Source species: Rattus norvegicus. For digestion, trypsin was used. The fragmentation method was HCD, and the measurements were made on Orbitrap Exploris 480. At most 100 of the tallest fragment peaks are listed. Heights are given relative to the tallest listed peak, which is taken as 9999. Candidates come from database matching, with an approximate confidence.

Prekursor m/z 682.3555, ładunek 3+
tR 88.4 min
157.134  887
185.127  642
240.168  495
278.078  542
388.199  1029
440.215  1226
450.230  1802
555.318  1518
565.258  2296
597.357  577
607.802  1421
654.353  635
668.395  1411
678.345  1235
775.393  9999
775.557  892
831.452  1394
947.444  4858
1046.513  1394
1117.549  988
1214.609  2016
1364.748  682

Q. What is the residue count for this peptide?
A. 19 residues long.

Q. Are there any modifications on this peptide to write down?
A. Yes, list carbamidomethylation on D12.

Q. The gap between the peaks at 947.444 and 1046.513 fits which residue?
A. With a residue mass of 99.068, valine (V) matches the gap of 99.069.

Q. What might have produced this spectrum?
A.
#1 AIAELGIYPAVD[+57.0215]PLDSTSR - good

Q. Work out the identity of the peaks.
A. a2 at 157.134 | b2 at 185.127 | y7^2 at 388.199 | internal-PAVD[+57.0215] at 440.215 | y4 at 450.230 | b6 at 555.318 | y5 at 565.258 | y11^2 at 607.802 | b7 at 668.395 | y6 at 678.345 | y7 at 775.393 | b8 at 831.452 | y8 at 947.444 | y9 at 1046.513 | y10 at 1117.549 | y11 at 1214.609

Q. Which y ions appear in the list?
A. y4, y5, y6, y7, y8, y9, y10 and y11.

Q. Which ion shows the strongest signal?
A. m/z 775.393 corresponds to y7, i.e. the last 7 residues (PLDSTSR), charge 1+.

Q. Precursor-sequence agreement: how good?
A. m/z (calc) = 682.3565; error = -1.5 ppm.